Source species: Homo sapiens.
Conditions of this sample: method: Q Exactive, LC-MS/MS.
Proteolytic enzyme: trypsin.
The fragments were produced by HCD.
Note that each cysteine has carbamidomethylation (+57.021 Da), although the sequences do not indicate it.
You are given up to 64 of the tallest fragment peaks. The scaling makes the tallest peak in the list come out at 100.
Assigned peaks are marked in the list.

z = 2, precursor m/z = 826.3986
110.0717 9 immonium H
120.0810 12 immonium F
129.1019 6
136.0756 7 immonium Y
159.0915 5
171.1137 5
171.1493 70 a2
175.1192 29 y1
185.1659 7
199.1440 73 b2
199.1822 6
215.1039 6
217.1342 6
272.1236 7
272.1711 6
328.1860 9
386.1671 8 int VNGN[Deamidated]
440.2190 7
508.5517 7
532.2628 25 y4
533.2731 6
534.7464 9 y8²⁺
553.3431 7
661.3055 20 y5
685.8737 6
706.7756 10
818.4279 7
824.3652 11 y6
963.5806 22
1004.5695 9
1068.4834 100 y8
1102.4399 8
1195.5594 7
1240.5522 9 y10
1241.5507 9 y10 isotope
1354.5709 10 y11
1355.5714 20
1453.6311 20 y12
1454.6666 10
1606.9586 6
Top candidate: VVVNGN[Deamidated]PFYEYGHR
Assignment confidence: 0.60
Other contenders: VVVN[Deamidated]GNPFYEYGHR (0.40)
Protein: Galectin-4 (LGALS4, P56470); Measured neutral mass: 1650.783 Da